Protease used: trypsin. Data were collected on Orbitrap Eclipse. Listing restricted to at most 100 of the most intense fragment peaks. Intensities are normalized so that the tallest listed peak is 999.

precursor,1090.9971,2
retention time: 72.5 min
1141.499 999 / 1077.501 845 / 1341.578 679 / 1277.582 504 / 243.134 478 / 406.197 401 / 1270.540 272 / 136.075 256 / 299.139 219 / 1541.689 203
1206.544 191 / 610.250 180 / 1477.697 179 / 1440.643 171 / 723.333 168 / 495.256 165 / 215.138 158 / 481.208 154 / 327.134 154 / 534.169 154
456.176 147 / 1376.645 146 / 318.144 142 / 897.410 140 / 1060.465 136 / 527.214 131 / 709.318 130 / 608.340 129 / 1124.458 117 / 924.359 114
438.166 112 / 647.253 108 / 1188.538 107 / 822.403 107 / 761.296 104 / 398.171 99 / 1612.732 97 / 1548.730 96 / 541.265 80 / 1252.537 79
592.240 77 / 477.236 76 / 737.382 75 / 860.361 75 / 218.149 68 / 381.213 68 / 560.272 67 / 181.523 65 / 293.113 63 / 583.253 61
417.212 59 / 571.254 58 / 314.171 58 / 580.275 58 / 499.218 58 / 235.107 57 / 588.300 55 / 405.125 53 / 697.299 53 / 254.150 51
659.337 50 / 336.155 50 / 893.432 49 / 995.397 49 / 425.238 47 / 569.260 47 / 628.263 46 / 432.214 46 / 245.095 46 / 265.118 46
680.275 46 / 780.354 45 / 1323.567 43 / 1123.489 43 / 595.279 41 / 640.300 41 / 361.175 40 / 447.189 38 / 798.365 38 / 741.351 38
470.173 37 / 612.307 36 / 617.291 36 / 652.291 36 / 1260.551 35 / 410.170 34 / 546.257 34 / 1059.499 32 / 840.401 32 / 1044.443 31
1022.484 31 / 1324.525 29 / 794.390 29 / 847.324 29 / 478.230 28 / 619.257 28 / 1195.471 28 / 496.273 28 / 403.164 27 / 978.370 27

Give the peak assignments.
- imm(Y), 136.08
- a2, 215.14
- y2, 218.15
- YA internal, 235.11
- b2, 243.13
- PM(ox) internal, 245.10
- EY-CO internal, 265.12
- EY internal, 293.11
- YY-CO internal, 299.14
- YAT-H2O internal, 318.14
- YY internal, 327.13
- YAT internal, 336.16
- y3, 381.21
- YYA internal, 398.17
- C(cam)EL internal, 403.16
- PM(ox)C(cam) internal, 405.13
- b3, 406.20
- EYY-H2O internal, 438.17
- EYY internal, 456.18
- y4-NH3, 478.23
- y4, 495.26
- YYAT internal, 499.22
- EYYA internal, 527.21
- EPM(ox)C(cam) internal, 534.17
- a4, 541.27
- b4, 569.26
- y9++, 571.25
- y5, 608.34
- b5, 640.30
- PM(ox)C(cam)EL internal, 647.25
- b6-H2O, 723.33
- y6, 737.38
- b6, 741.35
- PM(ox)C(cam)ELN internal, 761.30
- b7-H2O, 822.40
- b8-H2O, 893.43
- y7, 897.41
- b9-H2O, 1022.48
- y8, 1044.44
- y9-CH4SO, 1077.50
- y9-H2O, 1123.49
- y9, 1141.50
- y10-CH4SO, 1206.54
- y10-H2O, 1252.54
- y10, 1270.54
- y11-CH4SO, 1277.58
- y11-H2O, 1323.57
- y11, 1341.58
- y12-CH4SO, 1376.65
- y12, 1440.64
- y13-CH4SO, 1477.70
- y13, 1541.69
- y14-CH4SO, 1548.73
- y14, 1612.73

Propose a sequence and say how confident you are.
IEYYATVAEPM(ox)C(cam)ELNYAK
Reliability: very strong, 99%

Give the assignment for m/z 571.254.
m/z 571.254 = y9++; the last 9 residues (PMCELNYAK), charge 2+.

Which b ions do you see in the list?
b2, b3, b4, b5 and b6.

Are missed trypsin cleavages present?
Zero.